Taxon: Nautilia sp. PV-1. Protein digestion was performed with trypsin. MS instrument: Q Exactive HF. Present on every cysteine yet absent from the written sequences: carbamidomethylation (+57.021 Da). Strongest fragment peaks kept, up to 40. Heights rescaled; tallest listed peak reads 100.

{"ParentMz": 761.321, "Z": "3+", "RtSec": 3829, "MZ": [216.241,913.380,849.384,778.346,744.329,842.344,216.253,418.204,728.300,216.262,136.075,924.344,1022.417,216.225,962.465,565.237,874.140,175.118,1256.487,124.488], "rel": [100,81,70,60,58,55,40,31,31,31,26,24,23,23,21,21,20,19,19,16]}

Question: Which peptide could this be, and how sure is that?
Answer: AYEHTAAYDSM(+15.99)IANYM(+15.99)NER - 99%

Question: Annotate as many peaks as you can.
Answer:
ion	m/z
y7+	913.380
y7-CH4SO+	849.384
y6-CH4SO+	778.346
b7+	744.329
y6+	842.344
y3+	418.204
y5+	728.300
immonium Y	136.075
b9+	1022.417
y8-CH4SO+	962.465
y4+	565.237
y1+	175.118
b11+	1256.487